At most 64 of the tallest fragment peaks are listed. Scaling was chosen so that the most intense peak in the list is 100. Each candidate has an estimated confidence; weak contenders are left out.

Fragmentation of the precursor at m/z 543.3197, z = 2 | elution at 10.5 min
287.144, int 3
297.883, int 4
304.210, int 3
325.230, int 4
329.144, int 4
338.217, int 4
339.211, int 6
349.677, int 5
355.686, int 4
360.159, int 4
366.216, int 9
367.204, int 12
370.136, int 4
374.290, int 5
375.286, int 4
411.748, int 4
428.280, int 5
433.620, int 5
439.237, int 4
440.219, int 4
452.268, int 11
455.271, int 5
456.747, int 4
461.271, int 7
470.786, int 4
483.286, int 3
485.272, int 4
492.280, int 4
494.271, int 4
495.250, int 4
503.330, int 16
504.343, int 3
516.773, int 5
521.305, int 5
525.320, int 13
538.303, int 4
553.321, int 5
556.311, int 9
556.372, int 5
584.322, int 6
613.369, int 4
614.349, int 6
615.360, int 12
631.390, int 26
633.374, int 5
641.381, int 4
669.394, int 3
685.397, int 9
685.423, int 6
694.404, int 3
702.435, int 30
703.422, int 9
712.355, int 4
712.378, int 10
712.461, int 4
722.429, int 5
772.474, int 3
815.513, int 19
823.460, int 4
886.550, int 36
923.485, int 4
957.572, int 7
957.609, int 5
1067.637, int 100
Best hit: QAAIAQEKVK
Est. probability: 99%
Lower-ranked matches: nothing close
PTMs: none; Monoisotopic mass: 1084.6241 Da; Share of listed intensity explained: 39%; Cleavages seen: 7 of 9; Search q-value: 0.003
Peak assignments: 886.550 is y8, 702.435 is y6, 631.390 is y5, 815.513 is y7, 503.330 is y4, 367.204 is b4-NH3, 712.378 is b7, 685.397 is y6-NH3, 366.216 is b4-H2O, 461.271 is b9-H2O++, 957.572 is y9, 614.349 is y5-NH3, 374.290 is y3, 455.271 is b5, 823.460 is b8-NH3, 613.369 is y5-H2O, 470.786 is y9-NH3++

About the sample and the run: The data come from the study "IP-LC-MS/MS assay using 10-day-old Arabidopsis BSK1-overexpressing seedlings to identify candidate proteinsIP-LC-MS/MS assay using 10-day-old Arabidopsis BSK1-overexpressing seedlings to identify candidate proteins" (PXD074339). Species: Arabidopsis thaliana. Sample conditions: material: seedlings; time: 10 days; extract: anti-GFP immunoprecipitation. Protein cleavage by trypsin. Spectra from timsTOF Pro, fragmentation method CID.